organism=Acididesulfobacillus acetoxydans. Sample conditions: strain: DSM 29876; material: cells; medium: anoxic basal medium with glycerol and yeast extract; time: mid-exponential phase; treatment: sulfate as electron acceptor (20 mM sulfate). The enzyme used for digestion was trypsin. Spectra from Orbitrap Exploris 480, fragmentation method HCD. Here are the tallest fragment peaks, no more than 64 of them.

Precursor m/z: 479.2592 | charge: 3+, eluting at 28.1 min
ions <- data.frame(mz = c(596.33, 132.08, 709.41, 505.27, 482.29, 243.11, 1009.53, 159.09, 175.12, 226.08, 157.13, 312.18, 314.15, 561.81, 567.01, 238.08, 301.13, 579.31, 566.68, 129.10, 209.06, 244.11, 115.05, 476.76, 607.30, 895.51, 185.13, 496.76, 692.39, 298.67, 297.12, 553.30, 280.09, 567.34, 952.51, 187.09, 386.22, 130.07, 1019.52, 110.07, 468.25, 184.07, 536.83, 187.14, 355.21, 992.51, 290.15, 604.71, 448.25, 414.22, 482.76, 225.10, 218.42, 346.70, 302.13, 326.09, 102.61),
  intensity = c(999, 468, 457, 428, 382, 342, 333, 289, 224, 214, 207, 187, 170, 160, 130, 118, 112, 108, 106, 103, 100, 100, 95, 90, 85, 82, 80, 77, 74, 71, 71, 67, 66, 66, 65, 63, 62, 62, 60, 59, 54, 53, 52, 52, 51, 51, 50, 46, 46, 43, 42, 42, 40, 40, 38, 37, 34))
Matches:
1. NQALGGWLNGLHR (prob. 0.99)
Modifications: none
Precursor error: +5.4 ppm
Explained intensity: 75%
Bonds covered: 10 of 12
Protein: CoB--CoM heterodisulfide reductase 1 iron-sulfur subunit A (DEACI_0457, A0A8S0W1S7)
Species: Acididesulfobacillus acetoxydans
Observed mass: 1434.756 Da
Residues whose order the peaks leave open: N1-Q2, G10-L11
Annotated peaks: imm. H (110.07); GG internal (115.05); AL-CO internal (157.13); imm. W (159.09); y1 (175.12); AL internal (185.13); b2-H2O (225.10); b2-NH3 (226.08); b2 (243.11); GW internal (244.11); y5-NH3++ (290.15); b3-NH3 (297.12); y5++ (298.67); GGW internal (301.13); y2 (312.18); b3 (314.15); y6-NH3++ (346.70); y6++ (355.21); y7++ (448.25); y8-NH3++ (468.25); y8++ (476.76); y4 (482.29); y9-NH3++ (496.76); y9++ (505.27); y10-NH3++ (553.30); y10++ (561.81); y5-NH3 (579.31); y5 (596.33); y6-NH3 (692.39); y6 (709.41); y7 (895.51); y8 (952.51); y9-NH3 (992.51); y9 (1009.53)